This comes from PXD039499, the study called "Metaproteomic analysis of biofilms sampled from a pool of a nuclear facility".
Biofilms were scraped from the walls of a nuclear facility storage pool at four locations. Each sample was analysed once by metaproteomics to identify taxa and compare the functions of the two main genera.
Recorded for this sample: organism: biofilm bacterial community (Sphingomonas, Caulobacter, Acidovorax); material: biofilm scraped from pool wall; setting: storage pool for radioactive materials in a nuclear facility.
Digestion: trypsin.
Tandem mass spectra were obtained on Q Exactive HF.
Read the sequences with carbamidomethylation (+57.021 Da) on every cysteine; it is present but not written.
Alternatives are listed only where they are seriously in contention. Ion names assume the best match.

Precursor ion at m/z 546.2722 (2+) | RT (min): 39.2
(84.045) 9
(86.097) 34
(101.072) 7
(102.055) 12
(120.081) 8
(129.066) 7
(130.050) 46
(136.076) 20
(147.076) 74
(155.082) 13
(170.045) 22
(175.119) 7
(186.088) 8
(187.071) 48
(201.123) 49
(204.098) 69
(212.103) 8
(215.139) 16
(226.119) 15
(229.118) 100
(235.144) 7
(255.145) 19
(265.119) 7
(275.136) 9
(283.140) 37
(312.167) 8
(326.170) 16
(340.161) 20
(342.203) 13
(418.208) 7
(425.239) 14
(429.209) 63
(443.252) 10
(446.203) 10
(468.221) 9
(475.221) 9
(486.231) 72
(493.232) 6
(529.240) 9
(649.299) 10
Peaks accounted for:
y1: 147.08
y2: 204.10
y3: 275.14
y5: 429.21
y6: 486.23
y7: 649.30
b2: 229.12
b3: 342.20
b4: 443.25
y1-H2O: 129.07
y1-NH3: 130.05
y2-H2O: 186.09
y2-NH3: 187.07
b4-H2O: 425.24
a2: 201.12
GP internal: 155.08
GPG internal: 212.10
IT internal: 215.14
PGA internal: 226.12
TY internal: 265.12
GPGA internal: 283.14
E-H2O immonium: 84.05
L/I immonium: 86.10
Q immonium: 101.07
E immonium: 102.06
Y immonium: 136.08
ID: VEITYGPGAGQ (0.99)
Mods: none | Elemental formula: C48H74N12O17 | Precursor mass error: +0.3 ppm | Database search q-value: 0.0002 | Measured neutral mass: 1090.530 Da | Residues the ladder does not order: V1-E2, P7-G8